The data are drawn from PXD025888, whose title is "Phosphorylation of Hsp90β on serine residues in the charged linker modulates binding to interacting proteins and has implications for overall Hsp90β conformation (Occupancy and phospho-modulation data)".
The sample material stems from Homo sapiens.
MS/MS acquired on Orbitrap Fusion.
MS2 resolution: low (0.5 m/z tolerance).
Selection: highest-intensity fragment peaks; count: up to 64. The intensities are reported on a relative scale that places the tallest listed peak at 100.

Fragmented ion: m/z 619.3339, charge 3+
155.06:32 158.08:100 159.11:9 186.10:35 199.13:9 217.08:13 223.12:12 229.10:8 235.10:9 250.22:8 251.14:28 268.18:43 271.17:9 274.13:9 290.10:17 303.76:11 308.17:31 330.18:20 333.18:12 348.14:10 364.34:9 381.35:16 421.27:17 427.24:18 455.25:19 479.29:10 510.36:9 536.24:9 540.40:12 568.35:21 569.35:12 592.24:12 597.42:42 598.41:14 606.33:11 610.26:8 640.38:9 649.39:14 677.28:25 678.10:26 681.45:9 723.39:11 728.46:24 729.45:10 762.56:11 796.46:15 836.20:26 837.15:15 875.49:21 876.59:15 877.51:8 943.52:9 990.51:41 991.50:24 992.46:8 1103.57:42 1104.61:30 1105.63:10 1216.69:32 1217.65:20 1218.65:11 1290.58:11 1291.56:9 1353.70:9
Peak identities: y1 (155.06) | y2 (268.18) | y3 (381.35) | y4 (510.36) | y5 (597.42) | y6 (728.46) | y7 (875.49) | y8 (990.51) | y9 (1103.57) | y10 (1216.69) | y11 (1353.70) | y11^2 (677.28) | y13^2 (762.56) | y14^2 (836.20) | b2 (186.10) | b3 (333.18) | b6 (640.38) | y2-H2O (250.22) | a2 (158.08) | y5 13C (598.41) | y6 13C (729.45) | y8 13C (991.50) | y9 13C (1104.61) | y10 13C (1217.65)
Potential peptides:
#1 NAFGLHLIDFMSEILK[Label:13C(6)15N(2)] (confidence 99%)
Mods: a heavy SILAC label on K16
Chemical formula: C80[13C]6H134N18[15N]2O23S
Calculated mass: 1854.9793 Da
Mass error: +0.3 ppm
Bonds covered: 13 of 15
Observed mass: 1854.980 Da
Residues the ladder does not order: N1-A2, G4-L5